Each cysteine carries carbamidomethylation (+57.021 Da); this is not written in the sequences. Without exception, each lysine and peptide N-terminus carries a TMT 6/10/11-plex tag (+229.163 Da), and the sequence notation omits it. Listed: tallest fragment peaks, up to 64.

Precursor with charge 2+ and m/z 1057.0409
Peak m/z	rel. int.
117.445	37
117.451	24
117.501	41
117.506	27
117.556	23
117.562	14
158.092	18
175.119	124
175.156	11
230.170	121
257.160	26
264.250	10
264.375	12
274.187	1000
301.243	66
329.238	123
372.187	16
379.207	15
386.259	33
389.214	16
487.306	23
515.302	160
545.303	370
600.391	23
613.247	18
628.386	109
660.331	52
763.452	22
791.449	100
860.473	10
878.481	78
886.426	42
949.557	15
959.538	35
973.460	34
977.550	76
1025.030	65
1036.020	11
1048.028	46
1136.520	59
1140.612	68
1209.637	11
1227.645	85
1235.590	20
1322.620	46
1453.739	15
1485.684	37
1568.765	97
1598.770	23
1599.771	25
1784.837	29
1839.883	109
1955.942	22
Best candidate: VGELYSVYSPEN(+0.98)GVDVR
Conf.: very strong, 99%
Alternatives: none in contention
Modifications: deamidation on N12
Bond coverage: 14 of 16
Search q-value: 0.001
Protein match: Alkyl hydroperoxide reductase C (DQK91_16965, A0A6P1ZCI2)
Residues: 146-162
Species: Oceanidesulfovibrio marinus
Order not fixed by the main ion series: P10-E11, G13-V14
Assigned peaks:
- y1-NH3+, 158.092
- y1+, 175.119
- intact tag, 230.170
- y2-NH3+, 257.160
- y2+, 274.187
- a1+, 301.243
- b1+, 329.238
- y3-NH3+, 372.187
- b2+, 386.259
- y3+, 389.214
- a3+, 487.306
- b3+, 515.302
- y5+, 545.303
- a4+, 600.391
- internal-PEN(+0.98)GVD, 613.247
- b4+, 628.386
- y6+, 660.331
- a5+, 763.452
- b5+, 791.449
- b6-H2O+, 860.473
- b6+, 878.481
- y8+, 886.426
- a7+, 949.557
- b7-H2O+, 959.538
- y9+, 973.460
- b7+, 977.550
- precursor-H2O++, 1048.028
- y10+, 1136.520
- b8+, 1140.612
- b9-H2O+, 1209.637
- b9+, 1227.645
- y11+, 1235.590
- y12+, 1322.620
- b11+, 1453.739
- y13+, 1485.684
- b12+, 1568.765
- y14+, 1598.770
- y14+ M+1, 1599.771
- y16+, 1784.837
- b15+, 1839.883

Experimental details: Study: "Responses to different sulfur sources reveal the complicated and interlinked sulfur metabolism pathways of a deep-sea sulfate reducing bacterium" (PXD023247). Sample source (organism): Oceanidesulfovibrio marinus. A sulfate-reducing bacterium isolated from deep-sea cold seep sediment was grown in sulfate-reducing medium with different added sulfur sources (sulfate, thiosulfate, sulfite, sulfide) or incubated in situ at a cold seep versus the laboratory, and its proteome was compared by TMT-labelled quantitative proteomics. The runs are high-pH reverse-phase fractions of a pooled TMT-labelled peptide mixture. The sample: run type: fraction series; strain: CS1; material: cells. Enzyme used for proteolysis: trypsin. Peptides were fragmented with HCD and the spectra were recorded on Q Exactive Plus.